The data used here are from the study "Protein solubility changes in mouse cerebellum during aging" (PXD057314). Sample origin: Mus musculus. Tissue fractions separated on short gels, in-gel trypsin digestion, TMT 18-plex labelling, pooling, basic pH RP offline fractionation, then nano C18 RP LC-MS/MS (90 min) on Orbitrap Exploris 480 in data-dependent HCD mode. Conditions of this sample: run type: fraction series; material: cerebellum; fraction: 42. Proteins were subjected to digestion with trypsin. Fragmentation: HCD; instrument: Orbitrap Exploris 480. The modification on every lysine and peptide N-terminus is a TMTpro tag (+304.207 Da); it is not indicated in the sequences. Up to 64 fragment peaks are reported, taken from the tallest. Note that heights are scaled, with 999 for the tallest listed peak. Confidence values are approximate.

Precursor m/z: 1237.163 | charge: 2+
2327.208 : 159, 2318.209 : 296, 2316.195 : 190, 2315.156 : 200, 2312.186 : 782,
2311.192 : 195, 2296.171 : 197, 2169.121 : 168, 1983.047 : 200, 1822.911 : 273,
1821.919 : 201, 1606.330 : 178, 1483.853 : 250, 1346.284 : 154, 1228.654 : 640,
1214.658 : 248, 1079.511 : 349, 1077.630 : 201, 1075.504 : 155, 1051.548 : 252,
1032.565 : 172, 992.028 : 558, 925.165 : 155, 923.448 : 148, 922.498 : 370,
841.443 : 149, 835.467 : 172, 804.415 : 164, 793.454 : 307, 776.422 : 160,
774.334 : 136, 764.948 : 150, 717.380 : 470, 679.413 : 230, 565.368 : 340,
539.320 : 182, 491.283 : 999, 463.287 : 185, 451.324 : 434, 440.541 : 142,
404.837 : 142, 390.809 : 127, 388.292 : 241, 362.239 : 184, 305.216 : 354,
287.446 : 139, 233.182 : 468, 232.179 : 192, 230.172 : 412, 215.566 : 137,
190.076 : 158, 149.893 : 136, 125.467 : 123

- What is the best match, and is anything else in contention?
  1. GEPESGEKEENNNK (0.99)

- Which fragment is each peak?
  305.22 is whole tag, 362.24 is b1+, 451.32 is y1+, 463.29 is a2+, 491.28 is b2+, 565.37 is y2+, 679.41 is y3+, 717.38 is b4+, 776.42 is b9++, 793.45 is y4+, 804.42 is b5+, 835.47 is y9++, 922.50 is y5+, 992.03 is y12++, 1051.55 is y6+, 1228.65 is p-NH3++, 1483.85 is y7+, 1983.05 is y12+